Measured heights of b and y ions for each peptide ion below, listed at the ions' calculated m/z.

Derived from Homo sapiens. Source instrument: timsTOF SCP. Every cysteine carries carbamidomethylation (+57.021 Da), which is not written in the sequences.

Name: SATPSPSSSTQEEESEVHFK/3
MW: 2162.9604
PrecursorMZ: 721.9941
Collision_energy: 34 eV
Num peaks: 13
373.695 43 y6^2
431.240 54 y3
444.209 44 b5
567.259 51 y9^2
628.294 26 b7
659.351 25 y5
746.383 38 y6
768.844 44 y13^2
860.887 48 y15^2
875.426 21 y7
904.403 46 y16^2
952.929 100 y17^2
1004.468 23 y8

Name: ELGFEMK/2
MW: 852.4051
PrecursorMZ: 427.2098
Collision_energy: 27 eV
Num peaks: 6
278.153 83 y2
407.196 75 y3
554.264 59 y4
576.266 39 b5
611.286 100 y5
724.370 25 y6

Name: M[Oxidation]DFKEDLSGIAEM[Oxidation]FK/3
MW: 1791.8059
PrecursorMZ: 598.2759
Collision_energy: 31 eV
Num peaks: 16
294.181 78 y2
321.152 55 y5^2
377.694 100 y6^2
391.655 100 b6^2
410.138 45 b3
441.217 44 y3
570.259 62 y4
628.297 68 y11^2
641.296 71 y5
754.380 53 y6
782.303 48 b6
811.402 63 y7
895.387 73 b7
898.434 39 y8
982.419 35 b8
1039.440 87 b9

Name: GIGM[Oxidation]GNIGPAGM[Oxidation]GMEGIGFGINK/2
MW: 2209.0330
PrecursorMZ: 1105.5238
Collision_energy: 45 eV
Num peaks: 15
261.156 71 y2
374.240 60 y3
431.261 64 y4
546.234 90 b6
578.330 46 y5
635.351 100 y6
659.318 88 b7
716.340 85 b8
748.435 7 y7
805.457 63 y8
884.429 16 b10
934.499 73 y9
941.451 32 b11
1065.540 51 y10
1494.708 52 y15

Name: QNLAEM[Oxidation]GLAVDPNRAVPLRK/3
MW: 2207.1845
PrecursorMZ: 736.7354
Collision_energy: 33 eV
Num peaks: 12
356.193 40 b3
427.230 60 b4
556.273 48 b5
583.344 100 y10^2
632.878 52 y11^2
668.396 28 y12^2
703.308 39 b6
753.449 70 y14^2
826.967 65 y15^2
891.488 29 y16^2
896.954 12 b17^2
927.007 77 y17^2

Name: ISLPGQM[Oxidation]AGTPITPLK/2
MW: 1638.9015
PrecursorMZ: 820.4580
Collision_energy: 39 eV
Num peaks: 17
314.207 62 b3
357.250 100 y3
458.297 89 y4
468.282 7 b5
596.340 96 b6
668.434 63 y6
743.376 50 b7
769.482 32 y7
814.413 41 b8
826.503 50 y8
897.540 72 y9
972.482 76 b10
1044.576 48 y10
1069.535 61 b11
1182.619 17 b12
1229.656 38 y12
1326.709 46 y13

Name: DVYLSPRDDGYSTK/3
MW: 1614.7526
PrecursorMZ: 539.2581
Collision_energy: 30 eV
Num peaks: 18
215.103 11 b2
248.160 8 y2
335.193 11 y3
378.166 11 b3
471.220 12 y8^2
491.250 6 b4
519.746 32 y9^2
555.277 20 y5
563.262 68 y10^2
619.804 58 y11^2
670.304 9 y6
701.336 100 y12^2
750.870 4 y13^2
785.331 5 y7
1038.485 7 y9
1061.490 9 b9
1125.517 7 y10
1238.601 5 y11

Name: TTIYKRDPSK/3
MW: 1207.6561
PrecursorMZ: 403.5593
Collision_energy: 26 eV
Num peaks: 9
331.198 100 y3
439.740 75 b7^2
447.246 60 y7^2
503.788 65 y8^2
554.311 96 y9^2
602.326 48 y5
730.421 98 y6
878.473 32 b7
893.484 31 y7

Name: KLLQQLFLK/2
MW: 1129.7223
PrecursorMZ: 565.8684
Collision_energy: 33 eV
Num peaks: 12
260.197 78 y2
355.270 69 b3
407.265 100 y3
520.349 50 y4
611.388 59 b5
648.408 8 y5
724.472 71 b6
776.466 52 y6
871.540 15 b7
889.551 81 y7
984.624 43 b8
1002.635 47 y8

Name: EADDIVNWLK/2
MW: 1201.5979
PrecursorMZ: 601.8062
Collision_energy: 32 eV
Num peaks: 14
260.197 27 y2
316.114 12 b3
431.141 18 b4
446.276 17 y3
544.225 10 b5
560.319 46 y4
643.293 20 b6
659.388 100 y5
757.336 16 b7
772.472 20 y6
887.499 18 y7
1002.525 14 y8
1056.500 12 b9
1073.563 19 y9

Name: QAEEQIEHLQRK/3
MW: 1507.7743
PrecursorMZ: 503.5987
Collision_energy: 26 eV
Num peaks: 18
303.214 45 y2
341.211 28 y5^2
405.733 68 y6^2
431.272 31 y3
458.188 81 b4
462.275 100 y7^2
526.304 97 y8^2
544.357 59 y4
590.825 57 y9^2
655.347 45 y10^2
681.415 28 y5
681.842 72 b11^2
690.865 65 y11^2
699.331 29 b6
810.458 59 y6
923.542 36 y7
965.432 29 b8
1051.601 5 y8

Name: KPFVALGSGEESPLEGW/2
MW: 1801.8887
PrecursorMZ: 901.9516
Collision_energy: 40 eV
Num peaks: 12
391.161 75 y3
472.292 92 b4
504.245 42 y4
543.329 53 b5
601.298 60 y5
656.413 62 b6
817.373 38 y7
857.488 44 b9
986.531 100 b10
1115.573 61 b11
1147.490 54 y11
1202.605 20 b12

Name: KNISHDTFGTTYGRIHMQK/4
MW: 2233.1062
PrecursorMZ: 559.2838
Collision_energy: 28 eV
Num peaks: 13
290.664 60 b5^2
348.177 14 b6^2
398.701 37 b7^2
406.212 39 y3
443.261 37 b4
500.746 58 b9^2
543.271 38 y4
567.298 100 y9^2
580.320 22 b5
646.332 25 y11^2
719.867 49 y12^2
770.390 37 y13^2
869.477 32 y7

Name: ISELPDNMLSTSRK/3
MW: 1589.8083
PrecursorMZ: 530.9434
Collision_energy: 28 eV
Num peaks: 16
330.166 64 b3
443.250 52 b4
491.294 69 y4
540.303 100 b5
574.790 19 y10^2
578.326 89 y5
631.332 80 y11^2
691.410 89 y6
695.853 78 y12^2
722.859 16 b13^2
739.369 56 y13^2
769.373 84 b7
822.450 15 y7
900.413 44 b8
936.493 66 y8
1148.573 18 y10